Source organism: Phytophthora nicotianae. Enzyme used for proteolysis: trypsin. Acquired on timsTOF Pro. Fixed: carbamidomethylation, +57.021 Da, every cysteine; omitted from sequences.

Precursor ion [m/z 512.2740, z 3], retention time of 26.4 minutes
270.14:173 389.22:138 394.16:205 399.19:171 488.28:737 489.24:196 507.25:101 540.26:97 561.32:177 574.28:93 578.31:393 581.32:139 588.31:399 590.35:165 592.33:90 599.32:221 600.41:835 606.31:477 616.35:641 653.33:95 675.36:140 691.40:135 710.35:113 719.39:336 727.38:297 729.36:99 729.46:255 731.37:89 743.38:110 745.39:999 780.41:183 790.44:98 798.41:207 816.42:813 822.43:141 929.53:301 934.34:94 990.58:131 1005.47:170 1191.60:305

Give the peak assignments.
y_3 389.22
y_4 488.28
y_5 616.35
y_6 745.39
y_7 816.42
b_5 606.31
b_6 719.39
b_7 790.44
y_5-NH3 599.32
y_6-H2O 727.38
y_7-H2O 798.41
y_11-NH3(2+) 653.33
b_5-H2O 588.31
ETY internal 394.16
LETY internal 507.25

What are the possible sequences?
* VLETYLAEQVQNK (confidence 99%)

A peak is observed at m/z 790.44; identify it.
m/z 790.44 is identified as b_7, representing the first 7 residues (VLETYLA), charge 1+.

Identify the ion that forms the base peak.
The peak at m/z 745.39 comes from y_6, that is, the last 6 residues (EQVQNK), charge 1+.

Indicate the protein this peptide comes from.
Eukaryotic translation initiation factor 3 subunit K (L916_15317, W2ICX3), residues 42 to 54; the same sequence is also encoded elsewhere (other genes: 1).